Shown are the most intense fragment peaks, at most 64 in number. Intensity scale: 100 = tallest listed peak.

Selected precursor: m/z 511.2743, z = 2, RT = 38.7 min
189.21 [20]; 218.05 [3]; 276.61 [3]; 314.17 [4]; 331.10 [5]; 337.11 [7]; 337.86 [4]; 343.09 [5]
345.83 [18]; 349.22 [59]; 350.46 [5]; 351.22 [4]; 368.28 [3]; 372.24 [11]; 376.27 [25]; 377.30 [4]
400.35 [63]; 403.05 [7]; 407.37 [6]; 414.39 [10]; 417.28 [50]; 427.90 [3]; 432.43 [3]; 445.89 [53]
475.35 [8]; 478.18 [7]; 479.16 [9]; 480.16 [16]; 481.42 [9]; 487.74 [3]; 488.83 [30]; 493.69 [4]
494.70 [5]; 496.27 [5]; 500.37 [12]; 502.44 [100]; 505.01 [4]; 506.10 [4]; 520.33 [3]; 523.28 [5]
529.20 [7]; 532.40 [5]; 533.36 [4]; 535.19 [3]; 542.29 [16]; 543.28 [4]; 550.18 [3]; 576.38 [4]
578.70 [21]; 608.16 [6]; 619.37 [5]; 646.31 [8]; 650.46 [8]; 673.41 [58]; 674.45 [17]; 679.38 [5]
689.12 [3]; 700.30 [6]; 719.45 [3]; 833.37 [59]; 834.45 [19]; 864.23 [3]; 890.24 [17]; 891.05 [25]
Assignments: y2 (189.21) | y3 (349.22) | y4 (480.16) | y5 (608.16) | y6 (679.38) | b2 (414.39) | b3 (542.29) | b4 (673.41) | b5 (833.37) | b6 (890.24) | y3-H2O (331.10) | parent-H2O++ (502.44) | b3 iso1 (543.28) | b4 iso1 (674.45) | b5 iso1 (834.45)
Peptide: (tmt)-LAQMC(cam)GL
Conf.: 0.99
Modifications: a TMT 6/10/11-plex tag on the N-terminus and carbamidomethylation on C5
Theoretical neutral mass: 1020.5299 Da
Bond coverage: 6 of 6
Peptide ends: one end was not made by the enzyme

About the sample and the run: Organism of origin: Homo sapiens. Recorded for this sample: material: cells (streptavidin-enriched proximity-labeled proteins); genotype: doxycycline-inducible AT1R-APEX overexpression; extract: biotin-streptavidin enrichment; method: TMT multiplexed labeling, Orbitrap. The proteins were cleaved with trypsin. The fragmentation method was CID. Fragment m/z values are accurate only to about 0.5.